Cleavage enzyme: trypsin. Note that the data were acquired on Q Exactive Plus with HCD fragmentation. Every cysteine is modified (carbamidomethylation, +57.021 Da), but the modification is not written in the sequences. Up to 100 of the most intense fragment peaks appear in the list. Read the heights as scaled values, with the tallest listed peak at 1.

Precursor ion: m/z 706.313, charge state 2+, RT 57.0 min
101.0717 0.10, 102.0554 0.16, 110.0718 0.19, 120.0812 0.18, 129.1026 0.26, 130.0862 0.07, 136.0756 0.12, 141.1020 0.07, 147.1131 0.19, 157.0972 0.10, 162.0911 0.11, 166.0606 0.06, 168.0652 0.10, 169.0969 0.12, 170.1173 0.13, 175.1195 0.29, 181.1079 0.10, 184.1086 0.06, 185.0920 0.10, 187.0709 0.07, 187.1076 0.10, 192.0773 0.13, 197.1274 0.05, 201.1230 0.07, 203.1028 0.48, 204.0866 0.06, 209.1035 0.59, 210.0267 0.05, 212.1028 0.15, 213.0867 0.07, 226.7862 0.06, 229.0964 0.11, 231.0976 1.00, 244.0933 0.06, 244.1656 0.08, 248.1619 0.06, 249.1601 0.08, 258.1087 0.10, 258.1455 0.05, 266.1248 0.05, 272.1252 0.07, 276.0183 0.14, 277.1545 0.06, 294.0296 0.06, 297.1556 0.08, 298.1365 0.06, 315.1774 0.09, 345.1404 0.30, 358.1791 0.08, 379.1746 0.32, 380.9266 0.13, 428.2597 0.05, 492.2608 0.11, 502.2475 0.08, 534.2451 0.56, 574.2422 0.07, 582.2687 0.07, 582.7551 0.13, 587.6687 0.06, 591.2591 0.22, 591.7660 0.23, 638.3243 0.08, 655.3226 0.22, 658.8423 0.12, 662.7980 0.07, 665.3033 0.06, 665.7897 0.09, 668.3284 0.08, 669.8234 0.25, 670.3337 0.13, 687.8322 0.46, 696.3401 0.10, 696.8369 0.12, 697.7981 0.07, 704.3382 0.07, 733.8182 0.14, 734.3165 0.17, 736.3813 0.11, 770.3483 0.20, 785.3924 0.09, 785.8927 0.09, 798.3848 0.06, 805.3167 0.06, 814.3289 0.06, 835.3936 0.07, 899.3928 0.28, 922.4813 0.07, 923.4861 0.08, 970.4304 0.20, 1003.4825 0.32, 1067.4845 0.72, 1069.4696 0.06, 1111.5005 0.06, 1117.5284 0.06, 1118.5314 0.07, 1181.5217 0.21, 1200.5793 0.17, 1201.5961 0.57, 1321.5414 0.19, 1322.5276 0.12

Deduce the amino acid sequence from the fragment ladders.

The precursor appears at m/z 706.313 with charge 2+; its neutral mass is 1410.611 Da.

y ladder (C-terminus first), start = water + proton (19.018):
y1 175.1195: +156.1017 = R
y3 379.1746: +204.0551 = tentatively G + M(+15.99), order unknown
y4 492.2608: +113.0862 = L/I
y5 655.3226: +163.0618 = Y
y6 770.3483: +115.0257 = D
y7 899.3928: +129.0445 = E
y8 970.4304: +71.0376 = A
y9 1067.4845: +97.0541 = P
y10 1181.5217: +114.0372 = N
From the last y ion to the intact peptide (MH+): 230.10 = tentatively E + T, or M + V, order unknown

b-ion ladder, read starting at the N-terminus, from a single proton (1.007):
b2 231.0976: +230.0903 = tentatively E + T, or M + V, order unknown
b3 345.1404: +114.0428 = N

That gives {230.0903}NPAEDYL{204.0551}R; these steps do not settle the rest. Leu and Ile weigh the same, so both are written L.

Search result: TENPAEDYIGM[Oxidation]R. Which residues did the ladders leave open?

- TE: calculated 230.090, observed 230.0903
- GM[Oxidation]: calculated 204.057, observed 204.0551
Whole peptide: calculated 1410.609 Da, measured 1410.611.

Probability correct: 99%
Fragment annotation:
| m/z | ion |
|---|---|
| 102.06 | imm(E) |
| 136.08 | imm(Y) |
| 175.12 | y(1) |
| 203.10 | a(2) |
| 213.09 | b(2)-H2O |
| 231.10 | b(2) |
| 315.18 | y(3)-CH4SO |
| 345.14 | b(3) |
| 379.17 | y(3) |
| 428.26 | y(4)-CH4SO |
| 492.26 | y(4) |
| 502.25 | y(9)-CH4SO²⁺ |
| 534.25 | y(9)²⁺ |
| 582.76 | y(10)-NH3²⁺ |
| 591.26 | y(10)²⁺ |
| 591.77 | y(10)²⁺ M+1 |
| 655.32 | y(5) |
| 697.80 | prec-NH3²⁺ |
| 770.35 | y(6) |
| 835.39 | y(7)-CH4SO |
| 899.39 | y(7) |
| 970.43 | y(8) |
| 1003.48 | y(9)-CH4SO |
| 1067.48 | y(9) |
| 1117.53 | y(10)-CH4SO |
| 1118.53 | y(10)-CH4SO M+1 |
| 1181.52 | y(10) |